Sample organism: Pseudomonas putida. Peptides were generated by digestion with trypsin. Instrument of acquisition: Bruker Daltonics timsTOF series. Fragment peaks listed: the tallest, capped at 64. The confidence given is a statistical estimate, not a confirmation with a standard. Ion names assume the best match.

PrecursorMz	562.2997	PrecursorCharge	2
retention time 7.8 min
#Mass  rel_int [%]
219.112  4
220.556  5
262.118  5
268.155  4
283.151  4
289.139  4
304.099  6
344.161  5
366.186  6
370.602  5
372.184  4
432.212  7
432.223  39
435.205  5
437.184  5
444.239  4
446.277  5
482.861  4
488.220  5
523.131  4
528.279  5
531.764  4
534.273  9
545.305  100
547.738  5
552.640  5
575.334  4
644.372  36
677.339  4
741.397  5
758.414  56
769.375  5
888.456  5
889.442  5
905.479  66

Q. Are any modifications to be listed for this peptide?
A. Nope.

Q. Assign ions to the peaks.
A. 219.112 b2, 262.118 internal-FN, 344.161 y3-17, 366.186 b3, 432.223 y4, 444.239 y8-18^2, 528.279 y5-17, 545.305 y5, 644.372 y6, 741.397 y7-17, 758.414 y7, 888.456 y8-17, 905.479 y8

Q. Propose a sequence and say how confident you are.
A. AFFNVLAGER - near certain, 99%

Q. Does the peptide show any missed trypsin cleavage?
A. No.

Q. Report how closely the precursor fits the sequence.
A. From the calculated m/z, 562.2984, an error of +2.4 ppm follows.

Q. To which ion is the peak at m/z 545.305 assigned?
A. At m/z 545.305 the ion is y5, which denotes the last 5 residues (LAGER), charge 1+.